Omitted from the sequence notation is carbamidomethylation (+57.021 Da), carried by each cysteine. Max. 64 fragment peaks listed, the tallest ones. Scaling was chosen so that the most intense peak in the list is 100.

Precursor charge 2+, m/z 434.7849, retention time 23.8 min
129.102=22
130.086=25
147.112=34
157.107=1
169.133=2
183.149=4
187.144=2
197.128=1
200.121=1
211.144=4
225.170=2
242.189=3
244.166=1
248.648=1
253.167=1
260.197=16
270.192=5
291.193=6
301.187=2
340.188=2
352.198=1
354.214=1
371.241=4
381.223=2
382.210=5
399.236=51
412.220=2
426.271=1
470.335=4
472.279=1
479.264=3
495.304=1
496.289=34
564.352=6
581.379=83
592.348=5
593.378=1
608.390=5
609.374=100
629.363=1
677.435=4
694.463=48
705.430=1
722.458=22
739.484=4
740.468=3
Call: RLEPIIK
Assignment confidence: confident, 99%
Alternative assignments: none found
Modified residues: none
Protein match: Aldehyde oxidase 3 (Aox3, G3X982)
Residues: 1105-1111
Identified fragments: 147.112 y1; 260.197 y2; 470.335 y4; 270.192 b2; 399.236 b3; 496.289 b4; 248.648 b4²⁺; 609.374 b5; 722.458 b6; 129.102 y1-H2O; 130.086 y1-NH3; 242.189 y2-H2O; 253.167 b2-NH3; 381.223 b3-H2O; 382.210 b3-NH3; 479.264 b4-NH3; 592.348 b5-NH3; 705.430 b6-NH3; 371.241 a3; 581.379 a5; 694.463 a6; 426.271 precursor-NH3²⁺; 183.149 internal PI-CO; 211.144 internal PI; 340.188 internal LEP

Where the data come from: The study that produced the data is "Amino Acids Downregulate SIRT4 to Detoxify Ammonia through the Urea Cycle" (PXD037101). Origin (species): Mus musculus. Experimental condition: material: liver; extract: carbamyl-lysine peptide immunoenrichment. Proteins were proteolysed with trypsin. Tandem mass spectra were obtained on Orbitrap Fusion Lumos by means of HCD fragmentation.